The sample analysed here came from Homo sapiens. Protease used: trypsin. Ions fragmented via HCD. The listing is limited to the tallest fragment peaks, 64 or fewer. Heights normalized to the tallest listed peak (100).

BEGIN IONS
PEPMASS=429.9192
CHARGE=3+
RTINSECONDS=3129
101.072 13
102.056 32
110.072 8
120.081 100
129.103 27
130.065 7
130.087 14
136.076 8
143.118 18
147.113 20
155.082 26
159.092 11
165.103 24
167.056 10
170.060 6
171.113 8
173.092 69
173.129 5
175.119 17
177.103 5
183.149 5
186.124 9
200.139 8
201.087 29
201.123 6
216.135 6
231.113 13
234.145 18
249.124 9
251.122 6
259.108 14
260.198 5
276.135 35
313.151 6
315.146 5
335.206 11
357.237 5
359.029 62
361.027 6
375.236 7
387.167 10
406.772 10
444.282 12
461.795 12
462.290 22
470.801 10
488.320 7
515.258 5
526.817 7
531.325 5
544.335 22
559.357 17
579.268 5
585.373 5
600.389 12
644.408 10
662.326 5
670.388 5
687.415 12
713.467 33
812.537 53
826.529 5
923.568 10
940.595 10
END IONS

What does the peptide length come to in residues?
A total of 11 residues.

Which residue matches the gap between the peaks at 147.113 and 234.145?
A gap of 87.032 fits serine (S), residue mass 87.032.

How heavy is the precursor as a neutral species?
The neutral mass is 1286.736 Da, from (m/z − 1.00728) × 3.

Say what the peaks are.
147.113 -> y1 +K, 234.145 -> y2 +S, 444.282 -> y4 +PI, 600.389 -> y5 +R, 713.467 -> y6 +L, 357.237 -> y6²⁺, 812.537 -> y7 +V, 406.772 -> y7²⁺, 940.595 -> y8 +Q, 470.801 -> y8²⁺, 544.335 -> y9²⁺ +F, 201.087 -> b2 +AE, 129.103 -> y1-H2O, 130.087 -> y1-NH3, 216.135 -> y2-H2O, 923.568 -> y8-NH3, 461.795 -> y8-H2O²⁺, 462.290 -> y8-NH3²⁺, 173.092 -> a2, 173.129 -> IS-CO internal, 201.123 -> IS internal, 276.135 -> FQ internal, 101.072 -> Q immonium, 102.056 -> E immonium, 120.081 -> F immonium

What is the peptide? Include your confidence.
AEFQVLRPISK
Certainty: very strong
Could also be: -

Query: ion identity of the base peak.
m/z 120.081 corresponds to F immonium, i.e. the immonium ion of phenylalanine.

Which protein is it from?
ATP-dependent RNA helicase homolog DQX1 (DQX1, Q8TE96), residues 356 to 366.